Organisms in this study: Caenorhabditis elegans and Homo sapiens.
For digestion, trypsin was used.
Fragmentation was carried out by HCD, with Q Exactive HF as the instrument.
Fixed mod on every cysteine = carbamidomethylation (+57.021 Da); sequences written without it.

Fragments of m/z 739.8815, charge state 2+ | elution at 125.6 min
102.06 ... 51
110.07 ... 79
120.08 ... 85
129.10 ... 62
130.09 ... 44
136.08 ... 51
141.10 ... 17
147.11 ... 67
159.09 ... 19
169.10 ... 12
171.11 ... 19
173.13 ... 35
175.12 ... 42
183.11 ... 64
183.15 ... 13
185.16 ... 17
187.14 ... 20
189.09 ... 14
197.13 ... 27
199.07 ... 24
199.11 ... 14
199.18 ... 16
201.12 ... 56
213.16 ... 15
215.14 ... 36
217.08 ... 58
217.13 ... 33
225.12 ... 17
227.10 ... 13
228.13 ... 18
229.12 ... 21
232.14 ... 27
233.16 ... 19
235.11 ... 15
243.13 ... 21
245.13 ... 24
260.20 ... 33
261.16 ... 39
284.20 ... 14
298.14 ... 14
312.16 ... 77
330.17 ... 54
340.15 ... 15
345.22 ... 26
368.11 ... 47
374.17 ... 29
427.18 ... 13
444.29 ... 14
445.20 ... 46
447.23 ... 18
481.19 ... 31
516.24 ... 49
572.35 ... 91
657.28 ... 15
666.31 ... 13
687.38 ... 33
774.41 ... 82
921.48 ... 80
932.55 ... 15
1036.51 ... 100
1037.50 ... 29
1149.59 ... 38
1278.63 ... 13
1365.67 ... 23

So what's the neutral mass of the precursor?
The expression (m/z − 1.00728) × 2 evaluates to 1477.748 Da.

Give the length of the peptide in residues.
14 residues in total.

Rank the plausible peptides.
{"ISELDFSDGAVLGR": "confident, 99%"}

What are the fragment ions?
102.06: imm. E; 120.08: imm. F; 171.11: internal AV; 173.13: a2; 175.12: y1; 183.11: b2-H2O; 185.16: internal VL-CO; 189.09: internal SE-CO; 199.07: internal SE-H2O; 201.12: b2; 213.16: internal VL; 215.14: internal EL-CO; 217.08: internal SE; 225.12: internal EL-H2O; 228.13: internal GAV; 229.12: internal LD; 232.14: y2; 235.11: internal FS; 243.13: internal EL; 284.20: internal AVL; 312.16: b3-H2O; 330.17: b3; 345.22: y3; 444.29: y4; 572.35: y6; 687.38: y7; 774.41: y8; 921.48: y9; 1036.51: y10; 1149.59: y11; 1278.63: y12; 1365.67: y13